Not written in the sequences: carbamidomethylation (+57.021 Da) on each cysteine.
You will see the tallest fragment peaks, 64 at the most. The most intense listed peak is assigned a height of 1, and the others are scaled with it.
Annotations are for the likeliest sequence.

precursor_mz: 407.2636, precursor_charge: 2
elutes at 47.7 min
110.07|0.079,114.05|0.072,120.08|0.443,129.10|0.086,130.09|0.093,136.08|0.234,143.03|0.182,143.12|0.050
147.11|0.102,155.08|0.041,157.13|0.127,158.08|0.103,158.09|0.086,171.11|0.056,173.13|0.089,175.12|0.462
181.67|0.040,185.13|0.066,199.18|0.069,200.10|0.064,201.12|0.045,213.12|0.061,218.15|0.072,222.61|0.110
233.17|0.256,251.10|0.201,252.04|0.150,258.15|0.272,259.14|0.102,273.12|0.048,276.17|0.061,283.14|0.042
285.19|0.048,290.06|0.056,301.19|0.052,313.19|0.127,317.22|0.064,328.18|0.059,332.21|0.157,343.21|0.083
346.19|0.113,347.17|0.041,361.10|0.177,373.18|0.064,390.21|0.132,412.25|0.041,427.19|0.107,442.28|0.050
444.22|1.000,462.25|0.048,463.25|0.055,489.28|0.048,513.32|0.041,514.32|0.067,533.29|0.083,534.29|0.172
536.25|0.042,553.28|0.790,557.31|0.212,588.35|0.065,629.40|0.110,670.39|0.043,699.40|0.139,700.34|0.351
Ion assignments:
147.11,y1
218.15,y2
317.22,y3
629.40,y7
185.13,b2
313.19,b4
129.10,y1-H2O
130.09,y1-NH3
201.12,y2-NH3
157.13,a2
285.19,a4
ID: LAGAALVAK (90%)
Modified residues: none; Chemical formula: C37H68N10O10; Monoisotopic mass: 812.5120 Da; Explained intensity: 11%; Backbone bonds with an ion: 5 of 8; Source protein: Uncharacterized protein Rv1278 (Rv1278, P9WM41); Protein positions: 806-814; Organism: Mycobacterium tuberculosis; Precursor neutral mass: 812.513 Da
Further peaks fit a co-eluting peptide: SGLLPGDR, charge 2, m/z 407.73; its peaks: y1 175.12, b3 258.15, y3 347.17, y4 444.22, y5 557.31, y6 670.39

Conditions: The sample was obtained from Mycobacterium tuberculosis H37Rv. Proteins were cut into peptides with trypsin. Instrument = Orbitrap Eclipse.